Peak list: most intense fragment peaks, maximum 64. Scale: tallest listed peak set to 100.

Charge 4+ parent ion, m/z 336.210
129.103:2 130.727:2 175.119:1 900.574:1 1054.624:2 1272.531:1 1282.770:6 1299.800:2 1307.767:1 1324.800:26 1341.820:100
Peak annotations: 175.119: y1 +R | 900.574: y7 | 1054.624: b8 | 1341.820: prec
Potential peptides:
- RRESIKQRLR (high)
Chemical formula: C55H104N24O15
Calculated monoisotopic mass: 1340.8113 Da
Intensity explained: 72%
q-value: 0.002
Taxon: Homo sapiens
Order taken from the database: R1-E3, S4-R8

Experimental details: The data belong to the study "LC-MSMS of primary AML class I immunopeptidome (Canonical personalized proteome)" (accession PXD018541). The sample derives from Homo sapiens. Conditions of this sample: material: xenograft tumor from NSG mouse; clinical group: acute myeloid leukemia; extract: MHC class I peptides. The workflow contained no protease digestion step. Instrument for these spectra: Q Exactive HF.